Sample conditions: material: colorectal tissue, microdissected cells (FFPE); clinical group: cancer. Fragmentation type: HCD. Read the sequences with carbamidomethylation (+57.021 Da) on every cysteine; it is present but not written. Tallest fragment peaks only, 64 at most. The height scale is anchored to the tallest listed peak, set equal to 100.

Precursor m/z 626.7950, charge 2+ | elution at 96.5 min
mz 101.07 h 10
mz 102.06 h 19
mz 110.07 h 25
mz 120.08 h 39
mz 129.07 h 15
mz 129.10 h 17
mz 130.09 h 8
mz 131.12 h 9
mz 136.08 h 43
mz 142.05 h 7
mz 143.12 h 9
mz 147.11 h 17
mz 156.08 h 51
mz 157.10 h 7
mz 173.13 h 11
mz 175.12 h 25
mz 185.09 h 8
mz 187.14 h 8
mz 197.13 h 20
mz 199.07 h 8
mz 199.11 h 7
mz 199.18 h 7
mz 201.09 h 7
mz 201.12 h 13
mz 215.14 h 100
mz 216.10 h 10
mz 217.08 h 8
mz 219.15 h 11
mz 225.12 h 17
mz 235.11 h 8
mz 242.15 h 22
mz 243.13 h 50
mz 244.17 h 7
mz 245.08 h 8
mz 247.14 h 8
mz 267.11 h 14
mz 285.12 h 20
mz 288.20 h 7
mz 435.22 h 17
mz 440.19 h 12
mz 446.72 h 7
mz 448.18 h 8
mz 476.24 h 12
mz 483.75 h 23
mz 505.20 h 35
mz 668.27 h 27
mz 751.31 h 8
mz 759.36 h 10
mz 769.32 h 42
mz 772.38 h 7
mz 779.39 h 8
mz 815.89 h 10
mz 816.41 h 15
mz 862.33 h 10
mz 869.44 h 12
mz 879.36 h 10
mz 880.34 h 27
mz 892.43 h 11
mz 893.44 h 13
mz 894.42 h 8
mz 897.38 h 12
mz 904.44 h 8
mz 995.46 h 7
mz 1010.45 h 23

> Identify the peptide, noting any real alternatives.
{"EILQTYGYEH": "99%"}

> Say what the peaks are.
215.14	a2
156.08	y1
243.13	b2
136.08	imm Y
769.32	y6
505.20	y4
880.34	y7-NH3
668.27	y5
110.07	imm H
1010.45	y8
242.15	internal LQ
285.12	y2
102.06	a1
225.12	b2-H2O
267.11	y2-H2O
897.38	y7
440.19	y7-H2O++
101.07	imm Q
879.36	y7-H2O
448.18	y3
751.31	y6-H2O

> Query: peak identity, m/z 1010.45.
The identity of the m/z 1010.45 peak is y8: the last 8 residues (LQTYGYEH), charge 1+.